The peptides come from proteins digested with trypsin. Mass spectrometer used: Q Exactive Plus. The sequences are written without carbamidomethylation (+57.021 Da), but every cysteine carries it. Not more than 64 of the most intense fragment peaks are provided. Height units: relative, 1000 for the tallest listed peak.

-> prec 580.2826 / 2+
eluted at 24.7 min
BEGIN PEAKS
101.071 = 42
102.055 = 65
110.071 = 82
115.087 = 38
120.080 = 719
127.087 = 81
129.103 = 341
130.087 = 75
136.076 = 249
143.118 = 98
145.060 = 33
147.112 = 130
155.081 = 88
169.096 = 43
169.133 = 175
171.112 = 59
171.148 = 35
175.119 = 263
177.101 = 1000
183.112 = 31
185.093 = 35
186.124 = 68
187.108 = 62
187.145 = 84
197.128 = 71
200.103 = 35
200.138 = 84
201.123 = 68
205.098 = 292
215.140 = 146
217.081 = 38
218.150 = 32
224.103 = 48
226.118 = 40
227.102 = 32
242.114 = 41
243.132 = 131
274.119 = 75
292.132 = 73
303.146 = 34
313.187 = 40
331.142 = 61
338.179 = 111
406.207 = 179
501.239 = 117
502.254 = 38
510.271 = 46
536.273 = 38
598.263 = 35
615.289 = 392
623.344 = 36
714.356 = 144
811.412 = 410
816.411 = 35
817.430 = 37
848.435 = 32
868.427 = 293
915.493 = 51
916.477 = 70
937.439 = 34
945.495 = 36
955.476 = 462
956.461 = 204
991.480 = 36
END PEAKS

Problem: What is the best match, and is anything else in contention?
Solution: GFSGPVNYYR, probability 0.99

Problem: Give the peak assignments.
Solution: 175.119 y1, 338.179 y2, 501.239 y3, 615.289 y4, 714.356 y5, 811.412 y6, 406.207 y6++, 868.427 y7, 955.476 y8, 205.098 b2, 292.132 b3, 598.263 y4-NH3, 937.439 y8-H2O, 274.119 b3-H2O, 331.142 b4-H2O, 177.101 a2, 127.087 internal GP-CO, 145.060 internal SG, 155.081 internal GP, 169.133 internal PV-CO, 197.128 internal PV, 224.103 internal SGP-H2O, 242.114 internal SGP, 120.080 immonium F, 136.076 immonium Y

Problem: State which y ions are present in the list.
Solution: y1, y2, y3, y4, y5, y6, y7 and y8.

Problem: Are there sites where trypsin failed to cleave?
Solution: It has none.

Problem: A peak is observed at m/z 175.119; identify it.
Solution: mz=175.119; ion=y1; description=the last residue (R), charge 1+

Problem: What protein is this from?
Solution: soluble epoxide hydrolase (AT9943_LOCUS7772, A0A7G2EFD3), residues 227 to 236; it is shared, with other genes numbering 2.